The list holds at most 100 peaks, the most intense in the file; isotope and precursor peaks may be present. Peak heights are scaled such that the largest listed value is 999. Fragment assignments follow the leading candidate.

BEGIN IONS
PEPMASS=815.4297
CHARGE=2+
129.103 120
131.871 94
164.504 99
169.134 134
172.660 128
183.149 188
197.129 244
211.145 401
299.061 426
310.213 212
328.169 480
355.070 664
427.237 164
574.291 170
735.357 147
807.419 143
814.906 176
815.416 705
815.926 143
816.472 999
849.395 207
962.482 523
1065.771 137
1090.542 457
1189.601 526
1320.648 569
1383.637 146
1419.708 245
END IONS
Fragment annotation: y7 = 735.357, y8 = 849.395, y9 = 962.482, y10 = 1090.542, y11 = 1189.601, y12 = 1320.648, y13 = 1419.708, b2 = 211.145, b3 = 310.213, y1-H2O = 129.103, a2 = 183.149, PV-CO internal = 169.134, PV internal = 197.129, PVM internal = 328.169, PVMV internal = 427.237
Assignment: LPVMVQINTSAEEAK, 99%
PTMs: none | Formula: C70H120N18O24S | Error: +0.3 ppm | Matched intensity: 53% | Bond coverage: 7 of 14

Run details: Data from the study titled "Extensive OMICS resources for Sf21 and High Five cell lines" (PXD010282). Species in the dataset: Spodoptera frugiperda and Trichoplusia ni. Recorded for this sample: strain: High Five; material: cells; extract: tryptic peptides, high pH reversed-phase prefractionated; method: MaxQuant Andromeda peak list, HCD FTMS. Digestion: trypsin. Note that fragments of known charge are reported as if singly charged.